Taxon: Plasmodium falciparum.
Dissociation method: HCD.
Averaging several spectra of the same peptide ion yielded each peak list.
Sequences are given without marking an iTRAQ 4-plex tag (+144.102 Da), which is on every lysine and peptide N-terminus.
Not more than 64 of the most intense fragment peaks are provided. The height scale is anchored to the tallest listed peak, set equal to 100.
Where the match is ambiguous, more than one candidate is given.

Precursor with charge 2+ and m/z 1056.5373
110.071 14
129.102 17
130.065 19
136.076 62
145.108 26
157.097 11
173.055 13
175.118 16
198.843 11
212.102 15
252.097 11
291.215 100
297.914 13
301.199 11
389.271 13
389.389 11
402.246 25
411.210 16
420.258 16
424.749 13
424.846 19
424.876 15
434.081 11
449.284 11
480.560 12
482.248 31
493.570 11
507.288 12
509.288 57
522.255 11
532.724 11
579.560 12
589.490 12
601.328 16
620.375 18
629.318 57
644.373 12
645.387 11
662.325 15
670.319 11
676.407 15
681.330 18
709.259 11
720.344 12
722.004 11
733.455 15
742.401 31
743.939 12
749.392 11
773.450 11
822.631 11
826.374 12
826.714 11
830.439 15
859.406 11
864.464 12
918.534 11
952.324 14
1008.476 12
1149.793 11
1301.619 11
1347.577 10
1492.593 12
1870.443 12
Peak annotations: y(1) = 291.215, y(3) = 509.288, b(4) = 629.318, b(3) = 482.248, b(5) = 742.401, whole tag = 145.108, y(5) = 681.330, b(2) = 411.210, a(4) = 601.328, immonium H = 110.071
Putative peptide: HEAFLLDLNSFGDSMK (probable)
Modified residues: only the fixed ones
Matched intensity: 33%